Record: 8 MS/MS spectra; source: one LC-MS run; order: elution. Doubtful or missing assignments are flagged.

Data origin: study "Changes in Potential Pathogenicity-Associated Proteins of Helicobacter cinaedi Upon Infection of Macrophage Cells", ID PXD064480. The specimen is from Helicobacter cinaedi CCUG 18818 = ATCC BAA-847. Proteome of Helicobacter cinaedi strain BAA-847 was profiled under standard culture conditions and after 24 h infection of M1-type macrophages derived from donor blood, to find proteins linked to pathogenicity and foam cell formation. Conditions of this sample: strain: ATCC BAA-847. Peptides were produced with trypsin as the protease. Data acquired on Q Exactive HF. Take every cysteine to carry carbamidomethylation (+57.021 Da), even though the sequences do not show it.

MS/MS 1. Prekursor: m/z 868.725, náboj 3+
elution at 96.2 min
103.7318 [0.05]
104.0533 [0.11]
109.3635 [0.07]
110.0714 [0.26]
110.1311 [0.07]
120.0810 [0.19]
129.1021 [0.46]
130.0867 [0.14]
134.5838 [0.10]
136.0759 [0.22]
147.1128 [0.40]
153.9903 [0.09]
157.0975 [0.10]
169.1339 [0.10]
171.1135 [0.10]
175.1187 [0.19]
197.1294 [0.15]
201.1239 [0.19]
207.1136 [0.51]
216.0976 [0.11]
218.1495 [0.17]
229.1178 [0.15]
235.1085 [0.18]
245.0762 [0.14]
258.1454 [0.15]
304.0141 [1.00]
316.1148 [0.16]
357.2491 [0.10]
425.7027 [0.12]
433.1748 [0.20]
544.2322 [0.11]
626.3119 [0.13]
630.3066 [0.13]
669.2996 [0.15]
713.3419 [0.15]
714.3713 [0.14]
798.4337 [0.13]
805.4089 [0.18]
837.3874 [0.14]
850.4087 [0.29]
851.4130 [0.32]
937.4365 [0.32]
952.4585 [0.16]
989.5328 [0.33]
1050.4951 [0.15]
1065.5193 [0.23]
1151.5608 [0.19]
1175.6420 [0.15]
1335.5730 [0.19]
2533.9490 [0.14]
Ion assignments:
147.1128,y1 +K
218.1495,y2 +A
626.3119,y6
713.3419,y7 +S
850.4087,y8 +H
425.7027,y8++
937.4365,y9 +S
235.1085,b2 +SF
1335.5730,b12
129.1021,y1-H2O
130.0867,y1-NH3
201.1239,y2-NH3
433.1748,b4-H2O
544.2322,b10-H2O++
207.1136,a2
216.0976,GSA internal
104.0533,imm(M)
110.0714,imm(H)
120.0810,imm(F)
136.0759,imm(Y)
851.4130,y8 isotope
Possible identities:
* SFESVMHSEAMVAM(ox)LSHSTYGSAK with an M+1 precursor - fair
* SFESVMHSEAM(ox)VAMLSHSTYGSAK with an M+1 precursor - speculative
The peaks do not settle the modification site.
Protein: Phosphate acetyltransferase (pta, A0AAI8MPI6)
Protein's organism: Helicobacter cinaedi

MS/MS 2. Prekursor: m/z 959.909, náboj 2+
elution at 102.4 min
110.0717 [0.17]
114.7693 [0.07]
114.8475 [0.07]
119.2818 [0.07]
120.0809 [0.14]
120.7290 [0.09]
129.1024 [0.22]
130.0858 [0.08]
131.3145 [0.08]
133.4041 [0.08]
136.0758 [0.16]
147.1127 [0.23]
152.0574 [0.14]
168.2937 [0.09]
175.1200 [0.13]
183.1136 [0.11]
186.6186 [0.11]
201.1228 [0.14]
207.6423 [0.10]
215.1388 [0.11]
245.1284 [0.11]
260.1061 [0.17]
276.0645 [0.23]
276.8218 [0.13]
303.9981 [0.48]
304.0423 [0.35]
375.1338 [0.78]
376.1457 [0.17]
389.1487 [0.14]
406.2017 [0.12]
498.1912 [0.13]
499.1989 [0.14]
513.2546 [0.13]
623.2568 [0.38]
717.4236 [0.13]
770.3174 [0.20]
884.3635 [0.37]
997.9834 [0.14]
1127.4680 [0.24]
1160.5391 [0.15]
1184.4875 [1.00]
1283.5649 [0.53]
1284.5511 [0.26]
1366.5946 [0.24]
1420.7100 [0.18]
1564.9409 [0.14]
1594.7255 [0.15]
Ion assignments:
175.1200,y1 +R
406.2017,y4 +GSS
623.2568,y6 +GC
770.3174,y7 +F
884.3635,y8 +N
1127.4680,y10 +GW
1184.4875,y11 +G
1283.5649,y12 +V
260.1061,b2 +VC
375.1338,b3 +D
245.1284,y2-NH3
1366.5946,y13-CH4SO
276.0645,CD internal
389.1487,CDI internal
120.0809,imm(F)
Possible identities:
* VCDIM(ox)VGGWNFGCGSSR with an M+1 precursor - firm
Intensity explained: 50%
Protein: 3-isopropylmalate dehydratase small subunit (leuD, A0ABN0B9L5)
Protein's organism: Helicobacter cinaedi
Residues whose order the peaks leave open: V1-C2, I4-M5, G8-W9, G12-C13, G14-S16

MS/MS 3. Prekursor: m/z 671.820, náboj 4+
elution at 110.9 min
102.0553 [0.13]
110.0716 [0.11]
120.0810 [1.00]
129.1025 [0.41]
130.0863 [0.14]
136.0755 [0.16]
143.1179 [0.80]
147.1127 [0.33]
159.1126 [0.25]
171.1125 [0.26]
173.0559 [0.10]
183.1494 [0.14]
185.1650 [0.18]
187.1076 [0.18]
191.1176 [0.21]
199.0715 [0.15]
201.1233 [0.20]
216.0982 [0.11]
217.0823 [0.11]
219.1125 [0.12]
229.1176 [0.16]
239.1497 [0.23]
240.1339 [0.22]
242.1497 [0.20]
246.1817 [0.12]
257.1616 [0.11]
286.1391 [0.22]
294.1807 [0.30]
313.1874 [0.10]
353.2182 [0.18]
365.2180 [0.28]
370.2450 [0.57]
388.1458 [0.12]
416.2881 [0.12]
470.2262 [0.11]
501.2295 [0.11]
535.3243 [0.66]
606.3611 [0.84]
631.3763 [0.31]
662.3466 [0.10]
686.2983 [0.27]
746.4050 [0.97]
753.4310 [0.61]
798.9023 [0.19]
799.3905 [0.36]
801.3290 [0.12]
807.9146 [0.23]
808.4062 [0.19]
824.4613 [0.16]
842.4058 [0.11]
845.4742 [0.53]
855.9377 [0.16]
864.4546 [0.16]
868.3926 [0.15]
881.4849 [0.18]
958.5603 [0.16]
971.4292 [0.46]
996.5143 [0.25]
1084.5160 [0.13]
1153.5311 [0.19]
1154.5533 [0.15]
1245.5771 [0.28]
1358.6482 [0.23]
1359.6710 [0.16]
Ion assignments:
147.1127,y1 +K
294.1807,y2 +F
365.2180,y3 +A
535.3243,y5 +GL
606.3611,y6 +A
753.4310,y7 +F
824.4613,y8 +A
881.4849,y9 +G
996.5143,y10 +N(deam)
171.1125,b2 +GI
286.1391,b3 +D
971.4292,b9
1084.5160,b10 +L
129.1025,y1-H2O
130.0863,y1-NH3
864.4546,y9-NH3
1153.5311,b11-H2O
143.1179,a2
159.1126,SV-CO internal
173.0559,N(deam)G internal
187.1076,SV internal
191.1176,AF-CO internal
199.0715,ES-H2O internal
201.1233,LS internal
217.0823,ES internal
219.1125,AF internal
229.1176,ID internal
242.1497,AGL internal
313.1874,AGLA internal
470.2262,PKDE internal
686.2983,PKDESE internal
102.0553,imm(E)
120.0810,imm(F)
Possible identities:
* GIDPKDESELSVESSDN(deam)GAFAGLAFK - firm
Intensity explained: 58%
Protein: Elongation factor G (fusA, A0AAI8MNR2)
Protein's organism: Helicobacter cinaedi
Residues whose order the peaks leave open: G1-I2, P4-E9, S11-D16, G22-L23

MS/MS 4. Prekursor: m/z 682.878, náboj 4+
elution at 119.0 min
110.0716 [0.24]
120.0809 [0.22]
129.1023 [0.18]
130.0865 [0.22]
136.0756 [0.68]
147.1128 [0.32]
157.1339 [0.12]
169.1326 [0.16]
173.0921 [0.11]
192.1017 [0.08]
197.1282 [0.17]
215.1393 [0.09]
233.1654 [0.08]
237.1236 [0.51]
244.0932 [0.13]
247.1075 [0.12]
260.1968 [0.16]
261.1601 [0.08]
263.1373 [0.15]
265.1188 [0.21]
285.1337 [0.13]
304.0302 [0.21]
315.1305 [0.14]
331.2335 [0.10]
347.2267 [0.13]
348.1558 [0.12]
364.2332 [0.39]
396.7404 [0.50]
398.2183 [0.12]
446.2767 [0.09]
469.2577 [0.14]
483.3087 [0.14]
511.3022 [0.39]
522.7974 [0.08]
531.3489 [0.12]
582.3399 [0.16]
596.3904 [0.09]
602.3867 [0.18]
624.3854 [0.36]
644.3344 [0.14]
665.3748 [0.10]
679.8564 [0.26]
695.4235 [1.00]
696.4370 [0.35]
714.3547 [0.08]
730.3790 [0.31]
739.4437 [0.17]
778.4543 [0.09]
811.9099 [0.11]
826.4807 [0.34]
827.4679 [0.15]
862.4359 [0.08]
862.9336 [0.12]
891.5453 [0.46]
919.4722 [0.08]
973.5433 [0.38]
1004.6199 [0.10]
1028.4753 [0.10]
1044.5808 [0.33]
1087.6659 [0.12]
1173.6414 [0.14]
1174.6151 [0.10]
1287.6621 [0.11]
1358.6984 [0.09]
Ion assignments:
147.1128,y1 +K
260.1968,y2 +I
331.2335,y3 +A
531.3489,y5 +SL
602.3867,y6 +A
739.4437,y7 +H
826.4807,y8 +S
973.5433,y9 +F
1044.5808,y10 +A
522.7974,y10++
1287.6621,y12 +NE
644.3344,y12++
1358.6984,y13 +A
679.8564,y13++
730.3790,y14++ +T
811.9099,y15++ +Y
862.4359,y16++ +T
364.2332,b3 +LLH
511.3022,b4 +F
624.3854,b5 +I
695.4235,b6 +A
396.7404,b7++ +P
891.5453,b8 +V
446.2767,b8++
1004.6199,b9 +L
129.1023,y1-H2O
130.0865,y1-NH3
1087.6659,b10-H2O
483.3087,a4
596.3904,a5
169.1326,PV-CO internal
173.0921,TA internal
197.1282,PV internal
215.1393,LT internal
233.1654,FI-CO internal
237.1236,TY-CO internal
244.0932,NE internal
247.1075,TY-H2O internal
261.1601,FI internal
265.1188,TY internal
285.1337,HF internal
315.1305,ANE internal
348.1558,EAF internal
398.2183,LHF internal
469.2577,HFIA internal
110.0716,imm(H)
120.0809,imm(F)
136.0756,imm(Y)
862.9336,y16++ isotope
Possible identities:
* LLHFIAPVLTYTANEAFSHASLAIK with an M+1 precursor - firm
Intensity explained: 84%
Protein: Isoleucine--tRNA ligase (ileS, A0AAI8MPZ0)
Protein's organism: Helicobacter cinaedi
Residues whose order the peaks leave open: L1-H3, N14-E15, S21-L22

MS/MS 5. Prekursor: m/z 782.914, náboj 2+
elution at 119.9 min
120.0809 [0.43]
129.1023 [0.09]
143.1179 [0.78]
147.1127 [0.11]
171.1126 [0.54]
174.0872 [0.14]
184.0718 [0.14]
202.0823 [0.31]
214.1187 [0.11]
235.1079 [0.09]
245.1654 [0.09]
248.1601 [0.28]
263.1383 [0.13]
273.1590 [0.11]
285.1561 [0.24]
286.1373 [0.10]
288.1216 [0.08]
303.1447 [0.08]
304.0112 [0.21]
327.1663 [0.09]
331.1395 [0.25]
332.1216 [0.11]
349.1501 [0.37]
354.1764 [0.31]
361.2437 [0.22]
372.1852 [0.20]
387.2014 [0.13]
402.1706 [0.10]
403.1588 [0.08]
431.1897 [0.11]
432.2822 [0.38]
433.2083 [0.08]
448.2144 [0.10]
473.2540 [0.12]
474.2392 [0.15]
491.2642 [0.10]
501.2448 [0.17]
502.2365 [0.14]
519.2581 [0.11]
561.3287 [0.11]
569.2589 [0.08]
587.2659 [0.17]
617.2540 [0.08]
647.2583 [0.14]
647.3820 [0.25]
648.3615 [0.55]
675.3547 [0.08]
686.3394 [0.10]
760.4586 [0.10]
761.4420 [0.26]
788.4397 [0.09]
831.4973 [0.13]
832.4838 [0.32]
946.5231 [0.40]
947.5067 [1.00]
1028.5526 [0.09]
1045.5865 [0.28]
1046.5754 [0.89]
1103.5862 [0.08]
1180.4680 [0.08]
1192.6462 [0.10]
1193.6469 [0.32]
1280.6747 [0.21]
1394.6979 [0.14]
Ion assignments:
147.1127,y1 +K
248.1601,y2 +T
361.2437,y3 +L
432.2822,y4 +A
561.3287,y5 +Q(deam)
648.3615,y6 +S
761.4420,y7 +I
832.4838,y8 +A
947.5067,y9 +D
1046.5754,y10 +V
1193.6469,y11 +F
1280.6747,y12 +S
1394.6979,y13 +N
171.1126,b2 +AV
285.1561,b3 +N
372.1852,b4 +S
519.2581,b5 +F
129.1023,y1-H2O
1028.5526,y10-H2O
354.1764,b4-H2O
501.2448,b5-H2O
502.2365,b5-NH3
143.1179,a2
491.2642,a5
174.0872,NS-CO internal
184.0718,NS-H2O internal
202.0823,NS internal
214.1187,VN internal
235.1079,SF internal
288.1216,SQ(deam)A internal
331.1395,NSF-H2O internal
349.1501,NSF internal
433.2083,FVDA internal
120.0809,imm(F)
Possible identities:
* AVNSFVDAISQ(deam)ALTK - firm
Intensity explained: 71%
Protein: DNA-binding protein HU (hup, A0AAI8QHU3)
Protein's organism: Helicobacter cinaedi
Residues whose order the peaks leave open: A1-V2

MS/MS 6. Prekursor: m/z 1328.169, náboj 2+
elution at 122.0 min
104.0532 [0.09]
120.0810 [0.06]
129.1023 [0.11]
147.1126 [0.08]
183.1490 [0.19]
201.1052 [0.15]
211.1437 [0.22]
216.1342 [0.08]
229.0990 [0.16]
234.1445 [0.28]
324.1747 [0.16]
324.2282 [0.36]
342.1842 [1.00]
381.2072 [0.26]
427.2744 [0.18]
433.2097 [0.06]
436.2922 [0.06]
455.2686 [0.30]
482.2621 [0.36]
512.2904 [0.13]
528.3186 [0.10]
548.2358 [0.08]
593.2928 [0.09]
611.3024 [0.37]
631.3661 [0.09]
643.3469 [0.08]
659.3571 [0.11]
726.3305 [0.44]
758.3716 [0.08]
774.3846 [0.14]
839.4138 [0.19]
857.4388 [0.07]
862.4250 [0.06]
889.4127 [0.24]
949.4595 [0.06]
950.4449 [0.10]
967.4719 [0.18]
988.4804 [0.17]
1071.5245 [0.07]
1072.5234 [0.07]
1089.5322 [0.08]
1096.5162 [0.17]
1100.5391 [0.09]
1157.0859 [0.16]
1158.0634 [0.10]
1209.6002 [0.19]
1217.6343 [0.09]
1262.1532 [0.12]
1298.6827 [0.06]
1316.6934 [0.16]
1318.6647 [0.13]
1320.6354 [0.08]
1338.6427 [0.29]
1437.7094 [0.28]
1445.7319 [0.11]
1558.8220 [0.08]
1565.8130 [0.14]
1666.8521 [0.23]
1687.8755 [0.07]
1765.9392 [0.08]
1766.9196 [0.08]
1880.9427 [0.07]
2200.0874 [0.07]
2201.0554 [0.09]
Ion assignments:
147.1126,y1 +K
234.1445,y2 +S
482.2621,y4 +TF
611.3024,y5 +E
726.3305,y6 +D
839.4138,y7 +I
967.4719,y8 +Q
1096.5162,y9 +E
1209.6002,y10 +L
1338.6427,y11 +E
1437.7094,y12 +V
1565.8130,y13 +K
1666.8521,y14 +T
1765.9392,y15 +V
1880.9427,y16 +D
2200.0874,y19 +GFD
1100.5391,y19++
1157.0859,y20++ +L
1262.1532,y22++ +PI
229.0990,b2 +MP
342.1842,b3 +I
455.2686,b4 +L
512.2904,b5 +G
659.3571,b6 +F
774.3846,b7 +D
889.4127,b8 +D
988.4804,b9 +V
1089.5322,b10 +T
1217.6343,b11 +K
1316.6934,b12 +V
1445.7319,b13 +E
1558.8220,b14 +L
1687.8755,b15 +E
129.1023,y1-H2O
216.1342,y2-H2O
593.2928,y5-H2O
949.4595,y8-H2O
950.4449,y8-NH3
1320.6354,y11-H2O
324.1747,b3-H2O
1071.5245,b10-H2O
1298.6827,b12-H2O
201.1052,a2
427.2744,a4
631.3661,a6
1318.6647,precursor-H2O++
183.1490,PI-CO internal
211.1437,PI internal
324.2282,PIL internal
433.2097,LGFD internal
528.3186,PILGF internal
643.3469,PILGFD internal
104.0532,imm(M)
120.0810,imm(F)
1072.5234,b10-H2O isotope
Possible identities:
* MPILGFDDVTKVELEQIDETFSK with an M+1 precursor - firm
Intensity explained: 91%
Protein: Flagellar assembly factor FliW (fliW, A0AAI8MLI6)
Protein's organism: Helicobacter cinaedi
Residues whose order the peaks leave open: T20-F21

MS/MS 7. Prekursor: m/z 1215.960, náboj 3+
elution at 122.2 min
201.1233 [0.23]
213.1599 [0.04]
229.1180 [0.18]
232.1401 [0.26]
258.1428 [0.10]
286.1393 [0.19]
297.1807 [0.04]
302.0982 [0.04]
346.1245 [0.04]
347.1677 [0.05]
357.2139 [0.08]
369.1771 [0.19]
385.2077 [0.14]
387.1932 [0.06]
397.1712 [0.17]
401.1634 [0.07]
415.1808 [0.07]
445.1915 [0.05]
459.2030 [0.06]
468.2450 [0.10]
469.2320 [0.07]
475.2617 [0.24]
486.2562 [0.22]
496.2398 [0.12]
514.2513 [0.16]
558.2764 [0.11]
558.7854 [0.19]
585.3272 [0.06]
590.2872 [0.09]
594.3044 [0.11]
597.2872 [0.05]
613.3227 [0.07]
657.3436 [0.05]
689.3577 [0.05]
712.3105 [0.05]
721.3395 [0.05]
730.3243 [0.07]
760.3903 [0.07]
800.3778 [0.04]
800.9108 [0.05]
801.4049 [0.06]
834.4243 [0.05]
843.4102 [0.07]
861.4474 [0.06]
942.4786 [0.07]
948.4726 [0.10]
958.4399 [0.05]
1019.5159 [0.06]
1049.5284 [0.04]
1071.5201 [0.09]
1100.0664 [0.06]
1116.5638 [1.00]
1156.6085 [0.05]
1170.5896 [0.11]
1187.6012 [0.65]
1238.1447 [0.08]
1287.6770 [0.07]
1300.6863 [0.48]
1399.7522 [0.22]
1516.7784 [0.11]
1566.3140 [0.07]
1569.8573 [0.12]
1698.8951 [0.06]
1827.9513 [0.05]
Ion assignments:
232.1401,y2 +GR
347.1677,y3 +D
475.2617,y4 +K
590.2872,y5 +D
689.3577,y6 +V
760.3903,y7 +A
861.4474,y8 +T
948.4726,y9 +S
1019.5159,y10 +A
1116.5638,y11 +P
558.7854,y11++
1187.6012,y12 +A
594.3044,y12++
1300.6863,y13 +I
1399.7522,y14 +V
1569.8573,y16 +GL
1698.8951,y17 +E
1827.9513,y18 +E
1100.0664,y22++
1156.6085,y23++ +L
1238.1447,y24++ +Y
1287.6770,y25++ +V
1516.7784,y29++
1566.3140,y30++ +V
229.1180,b2 +VE
401.1634,b4 +N(deam)G
514.2513,b5 +I
613.3227,b6 +V
958.4399,b9 +TDE
1071.5201,b10 +I
1170.5896,b11 +V
496.2398,b5-H2O
201.1233,a2
486.2562,a5
585.3272,a6
213.1599,IV internal
286.1393,N(deam)GI internal
302.0982,EN(deam)G internal
346.1245,TDE internal
357.2139,LTAA internal
385.2077,N(deam)GIV internal
415.1808,EN(deam)GI internal
445.1915,VTDE internal
Possible identities:
* VEN(deam)GIVTDEIVYLTAAQEEGLVIAPASTAVDKDGR with an M+1 precursor - good
Intensity explained: 80%
Protein: Multifunctional fusion protein (rpoB, A0ABN0B7Z4)
Protein's organism: Helicobacter cinaedi
Residues whose order the peaks leave open: V1-E2, N3-G4, T7-E9, T14-Q17, G20-L21, G34-R35

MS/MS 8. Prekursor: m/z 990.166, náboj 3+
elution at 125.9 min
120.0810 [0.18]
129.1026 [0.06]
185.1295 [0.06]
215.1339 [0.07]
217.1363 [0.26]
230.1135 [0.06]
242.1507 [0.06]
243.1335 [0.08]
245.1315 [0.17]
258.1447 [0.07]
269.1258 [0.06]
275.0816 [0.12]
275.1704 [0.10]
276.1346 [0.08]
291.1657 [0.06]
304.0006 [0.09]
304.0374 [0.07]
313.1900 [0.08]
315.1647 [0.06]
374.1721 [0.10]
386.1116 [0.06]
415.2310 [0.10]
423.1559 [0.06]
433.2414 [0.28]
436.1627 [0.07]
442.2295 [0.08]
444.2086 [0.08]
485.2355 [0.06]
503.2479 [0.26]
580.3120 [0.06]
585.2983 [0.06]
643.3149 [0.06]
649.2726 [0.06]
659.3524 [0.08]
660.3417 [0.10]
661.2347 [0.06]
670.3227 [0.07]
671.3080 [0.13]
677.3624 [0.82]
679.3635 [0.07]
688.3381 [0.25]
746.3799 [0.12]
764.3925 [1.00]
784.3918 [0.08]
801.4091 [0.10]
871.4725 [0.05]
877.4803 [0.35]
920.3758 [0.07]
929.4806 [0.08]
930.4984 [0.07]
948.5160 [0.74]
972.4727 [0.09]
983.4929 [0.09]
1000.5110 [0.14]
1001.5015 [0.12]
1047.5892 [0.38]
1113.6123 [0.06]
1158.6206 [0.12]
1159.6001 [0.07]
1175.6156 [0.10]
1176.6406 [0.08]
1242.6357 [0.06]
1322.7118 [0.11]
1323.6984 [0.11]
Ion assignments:
275.1704,y2 +QK
433.2414,y4 +GT
580.3120,y5 +F
677.3624,y6 +P
764.3925,y7 +S
877.4803,y8 +I
948.5160,y9 +A
1047.5892,y10 +V
1322.7118,y12 +FQ
245.1315,b2 +ML
374.1721,b3 +E
688.3381,b6 +SNL
801.4091,b7 +L
929.4806,b8 +Q
1000.5110,b9 +A
1113.6123,b10 +L
1242.6357,b11 +E
129.1026,y1-H2O
258.1447,y2-NH3
415.2310,y4-H2O
659.3524,y6-H2O
660.3417,y6-NH3
746.3799,y7-H2O
930.4984,y9-H2O
1158.6206,y11-NH3
670.3227,b6-H2O
671.3080,b6-NH3
784.3918,b7-NH3
217.1363,a2
983.4929,precursor-H2O+++
185.1295,AL internal
230.1135,TQ internal
242.1507,LQ internal
243.1335,LE internal
275.0816,NC internal
276.1346,FQ internal
313.1900,LQA internal
315.1647,SNL internal
436.1627,CFQ internal
442.2295,QALE internal
444.2086,LESN internal
485.2355,LEQN internal
120.0810,imm(F)
Possible identities:
* MLESNLLQALEQNCFQVAISPFGTQK with an M+2 precursor - firm
Intensity explained: 81%
Protein: Uncharacterized protein (HCBAA847_2358, A0AAI8MPW0)
Protein's organism: Helicobacter cinaedi
Residues whose order the peaks leave open: M1-L2, S4-L6, Q12-C14, F15-Q16, G23-T24, Q25-K26